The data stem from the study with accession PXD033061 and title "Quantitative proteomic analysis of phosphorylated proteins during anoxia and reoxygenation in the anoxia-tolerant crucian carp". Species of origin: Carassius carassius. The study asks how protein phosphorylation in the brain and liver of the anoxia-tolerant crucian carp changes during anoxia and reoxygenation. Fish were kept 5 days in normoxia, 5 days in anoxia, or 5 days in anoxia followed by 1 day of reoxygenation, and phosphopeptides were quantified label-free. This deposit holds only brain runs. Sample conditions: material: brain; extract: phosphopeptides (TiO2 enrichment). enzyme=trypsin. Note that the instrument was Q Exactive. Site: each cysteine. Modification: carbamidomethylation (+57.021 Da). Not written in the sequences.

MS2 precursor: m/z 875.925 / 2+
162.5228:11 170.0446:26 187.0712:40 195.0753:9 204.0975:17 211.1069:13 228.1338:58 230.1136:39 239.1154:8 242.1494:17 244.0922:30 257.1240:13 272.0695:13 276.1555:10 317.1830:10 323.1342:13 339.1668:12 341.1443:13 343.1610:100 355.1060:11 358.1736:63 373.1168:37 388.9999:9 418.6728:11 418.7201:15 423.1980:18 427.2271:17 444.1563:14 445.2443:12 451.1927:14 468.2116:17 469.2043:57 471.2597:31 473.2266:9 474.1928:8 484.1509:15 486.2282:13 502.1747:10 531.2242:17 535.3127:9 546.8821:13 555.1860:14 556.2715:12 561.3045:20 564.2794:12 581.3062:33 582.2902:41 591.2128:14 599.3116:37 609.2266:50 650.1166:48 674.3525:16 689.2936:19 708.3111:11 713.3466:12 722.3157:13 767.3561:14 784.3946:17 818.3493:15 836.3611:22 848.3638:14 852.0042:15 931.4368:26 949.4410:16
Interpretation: VQDMGSAFIQTQQLNA (firm)
Modifications: none; Calculated mass: 1749.8356 Da; Matched intensity: 39%; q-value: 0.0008; From protein: Pyruvate kinase (LOC113118074, A0A6P6RBU5); Protein positions: 95-110; Specificity: one end was not made by the enzyme
Marked peaks: y2-NH3 187.0712 | y2 204.0975 | b2-NH3 211.1069 | b2 228.1338 | y3 317.1830 | b3 343.1610 | int(QTQ) 358.1736 | y4-H2O 427.2271 | y4 445.2443 | int(IQTQ) 471.2597 | int(QTQQ) 486.2282 | b5 531.2242 | y5-NH3 556.2715 | y6 674.3525 | b7 689.2936 | y7-H2O 784.3946 | b8-H2O 818.3493 | b8 836.3611 | b9-H2O 931.4368 | b9 949.4410